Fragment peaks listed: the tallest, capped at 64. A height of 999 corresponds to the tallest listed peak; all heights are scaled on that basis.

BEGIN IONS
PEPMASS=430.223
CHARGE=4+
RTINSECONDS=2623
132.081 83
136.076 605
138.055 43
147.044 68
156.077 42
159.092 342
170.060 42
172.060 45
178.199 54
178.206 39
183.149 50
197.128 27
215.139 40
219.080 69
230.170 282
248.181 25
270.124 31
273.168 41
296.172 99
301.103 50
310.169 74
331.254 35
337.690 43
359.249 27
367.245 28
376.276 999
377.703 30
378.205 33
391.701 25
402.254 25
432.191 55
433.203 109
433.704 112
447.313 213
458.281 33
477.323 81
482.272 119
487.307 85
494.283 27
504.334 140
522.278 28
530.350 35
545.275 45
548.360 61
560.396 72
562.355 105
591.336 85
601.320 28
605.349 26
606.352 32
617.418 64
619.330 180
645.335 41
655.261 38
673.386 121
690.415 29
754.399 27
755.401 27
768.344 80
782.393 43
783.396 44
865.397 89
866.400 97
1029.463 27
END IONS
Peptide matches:
1. YPIRDHMDQWK[TMT6plex] - confident, 99%
Modified residues: a TMT 6/10/11-plex tag on K11 | Source protein: Sterol 26-hydroxylase, mitochondrial (Cyp27a1, Q9DBG1) | Residues: 126-136 | Protein's organism: Mus musculus
Explained peaks:
ion	m/z
Y immonium	136.076
W immonium	159.092
intact tag	230.170
y2-NH3^2	273.168
y1-NH3	359.249
int(PIR)	367.245
y1	376.276
b6^2	391.701
int(PIRD)	482.272
int(IRDH)	522.278
y2	562.355
int(PIRDH)	619.330
b5	645.335
y3-NH3	673.386
y3	690.415
a6	754.399
b6	782.393
b6 isotope	783.396

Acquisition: The sample is from Mus musculus. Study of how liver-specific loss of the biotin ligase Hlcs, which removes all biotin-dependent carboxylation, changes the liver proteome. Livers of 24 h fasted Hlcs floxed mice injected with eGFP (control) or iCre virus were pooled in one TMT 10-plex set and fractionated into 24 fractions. Sample conditions: run type: fraction series; material: liver; genotype: Hlcs floxed; time: 24 h fasted; tmt mix: eGFP-injected control and iCre-injected Hlcs liver knockout; fraction: 15. Protein digestion was performed with trypsin. Precursors were fragmented using HCD; instrument: Orbitrap Fusion Lumos.